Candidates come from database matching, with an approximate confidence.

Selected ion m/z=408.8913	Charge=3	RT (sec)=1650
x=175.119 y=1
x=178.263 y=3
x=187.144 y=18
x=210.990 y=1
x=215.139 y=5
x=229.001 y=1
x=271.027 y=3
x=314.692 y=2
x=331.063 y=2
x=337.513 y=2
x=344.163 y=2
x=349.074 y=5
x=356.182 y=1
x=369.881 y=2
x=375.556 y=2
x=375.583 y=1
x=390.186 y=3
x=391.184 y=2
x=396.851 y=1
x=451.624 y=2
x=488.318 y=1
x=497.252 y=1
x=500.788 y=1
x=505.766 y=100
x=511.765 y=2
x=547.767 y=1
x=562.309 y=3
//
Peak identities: y7^2 at 505.766 | a2 at 187.144 | b2 at 215.139 | y8^2 at 562.309 | y7^3 at 337.513 | y7-NH3^2 at 497.252 | y5^2 at 356.182 | y1 at 175.119
Matches:
1. TLWLREHNR	75%
2. TIWLREHNR	25%
Neutral mass: 1223.652 Da

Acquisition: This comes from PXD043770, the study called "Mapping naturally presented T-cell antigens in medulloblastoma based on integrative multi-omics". The sample material stems from Homo sapiens. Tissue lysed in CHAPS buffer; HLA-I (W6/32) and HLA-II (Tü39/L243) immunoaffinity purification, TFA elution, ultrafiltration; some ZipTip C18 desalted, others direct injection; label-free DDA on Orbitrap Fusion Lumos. Conditions of this sample: material: brain tumor tissue; clinical group: medulloblastoma; extract: HLA class I immunoprecipitation (W6/32). Digestion enzyme: none used. These are CID spectra acquired on Orbitrap Fusion Lumos.